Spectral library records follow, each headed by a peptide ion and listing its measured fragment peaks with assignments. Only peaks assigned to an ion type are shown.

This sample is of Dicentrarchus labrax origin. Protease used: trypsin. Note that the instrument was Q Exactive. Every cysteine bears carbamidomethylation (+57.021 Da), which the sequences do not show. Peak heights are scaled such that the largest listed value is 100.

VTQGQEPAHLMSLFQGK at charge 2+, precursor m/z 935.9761
mass_to_charge=129.102, i=24.9, id=y1-H2O
mass_to_charge=130.086, i=15.6, id=y1-NH3
mass_to_charge=147.112, i=18.8, id=y1
mass_to_charge=173.128, i=16.4, id=a2
mass_to_charge=186.087, i=34.7, id=int. QG
mass_to_charge=186.124, i=12.6, id=y2-H2O
mass_to_charge=201.123, i=15.6, id=b2
mass_to_charge=204.134, i=60.4, id=y2
mass_to_charge=230.113, i=12.0, id=int. TQ
mass_to_charge=287.135, i=13.6, id=int. TQG
mass_to_charge=297.118, i=17.1, id=int. GQE-H2O
mass_to_charge=311.171, i=23.7, id=b3-H2O
mass_to_charge=314.181, i=21.1, id=y3-H2O
mass_to_charge=315.130, i=10.6, id=int. GQE
mass_to_charge=315.166, i=37.4, id=y3-NH3
mass_to_charge=332.193, i=30.4, id=y3
mass_to_charge=386.203, i=13.2, id=b4
mass_to_charge=389.217, i=12.0, id=int. LFQ
mass_to_charge=419.239, i=13.4, id=int. PAHL
mass_to_charge=479.261, i=36.7, id=y4
mass_to_charge=592.346, i=17.0, id=y5
mass_to_charge=679.375, i=26.9, id=y6
mass_to_charge=810.415, i=23.2, id=y7
mass_to_charge=827.405, i=13.5, id=y15-NH3²⁺
mass_to_charge=923.509, i=19.5, id=y8
mass_to_charge=1060.558, i=29.7, id=y9
mass_to_charge=1192.579, i=13.2, id=b11
mass_to_charge=1193.581, i=14.7, id=b11 iso1
mass_to_charge=1228.648, i=100.0, id=y11
mass_to_charge=1357.679, i=19.1, id=y12
mass_to_charge=1358.687, i=21.9, id=y12 iso1
mass_to_charge=1542.763, i=14.6, id=y14
mass_to_charge=1543.776, i=20.5, id=y14 iso1
Estimated probability: 0.99

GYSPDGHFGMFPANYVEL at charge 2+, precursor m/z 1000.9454
mass_to_charge=193.097, i=28.7, id=a2
mass_to_charge=221.092, i=28.9, id=b2
mass_to_charge=243.134, i=96.0, id=y2-H2O
mass_to_charge=261.144, i=15.9, id=y2
mass_to_charge=283.140, i=100.0, id=int. PAN
mass_to_charge=308.124, i=17.2, id=b3
mass_to_charge=316.168, i=24.8, id=int. FPA
mass_to_charge=360.213, i=11.8, id=y3
mass_to_charge=377.181, i=21.4, id=int. NYV
mass_to_charge=430.208, i=12.8, id=int. FPAN
mass_to_charge=446.202, i=56.5, id=int. PANY
mass_to_charge=545.272, i=15.8, id=int. PANYV
mass_to_charge=714.288, i=20.3, id=b7
mass_to_charge=805.411, i=16.3, id=y7
mass_to_charge=821.342, i=13.9, id=b15²⁺
mass_to_charge=861.359, i=28.4, id=b8
mass_to_charge=1049.415, i=49.5, id=b10
mass_to_charge=1168.489, i=29.0, id=a11
mass_to_charge=1178.474, i=14.1, id=b11-H2O
mass_to_charge=1196.483, i=96.8, id=b11
mass_to_charge=1364.573, i=23.5, id=b13
mass_to_charge=1478.615, i=33.9, id=b14
mass_to_charge=1641.678, i=13.4, id=b15
Estimated probability: 0.99

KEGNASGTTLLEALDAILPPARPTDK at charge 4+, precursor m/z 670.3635
mass_to_charge=185.129, i=6.4, id=int. AL
mass_to_charge=187.071, i=4.0, id=int. EG
mass_to_charge=187.144, i=6.3, id=int. TL-CO
mass_to_charge=199.181, i=6.3, id=int. LL-CO
mass_to_charge=201.087, i=2.6, id=int. EA
mass_to_charge=201.123, i=3.8, id=int. LD-CO
mass_to_charge=215.139, i=7.9, id=int. TL
mass_to_charge=227.175, i=4.6, id=int. LL
mass_to_charge=229.118, i=6.5, id=int. LD
mass_to_charge=243.134, i=8.9, id=int. LE
mass_to_charge=300.155, i=25.9, id=int. ALD
mass_to_charge=314.171, i=6.3, id=int. LEA
mass_to_charge=371.192, i=12.1, id=int. ALDA
mass_to_charge=392.719, i=3.3, id=y7²⁺
mass_to_charge=413.239, i=6.5, id=int. LDAI
mass_to_charge=422.250, i=3.0, id=int. PPAR
mass_to_charge=441.246, i=17.9, id=y8²⁺
mass_to_charge=460.240, i=3.0, id=y4
mass_to_charge=587.280, i=2.9, id=b6
mass_to_charge=589.849, i=3.8, id=y11²⁺
mass_to_charge=638.362, i=2.7, id=y12-H2O²⁺
mass_to_charge=647.362, i=3.9, id=y12²⁺
mass_to_charge=739.426, i=4.0, id=y14²⁺
mass_to_charge=745.347, i=2.7, id=b8
mass_to_charge=784.430, i=16.4, id=y7
mass_to_charge=828.387, i=12.7, id=b9-H2O
mass_to_charge=846.395, i=14.0, id=b9
mass_to_charge=864.464, i=3.5, id=y8-NH3
mass_to_charge=881.484, i=100.0, id=y8
mass_to_charge=941.467, i=4.1, id=b10-H2O
mass_to_charge=959.477, i=20.9, id=b10
mass_to_charge=994.568, i=19.9, id=y9
mass_to_charge=1072.568, i=2.8, id=b11
mass_to_charge=1178.688, i=4.3, id=y11
mass_to_charge=1272.648, i=3.0, id=b13
mass_to_charge=1293.721, i=3.1, id=y12
Estimated probability: 0.99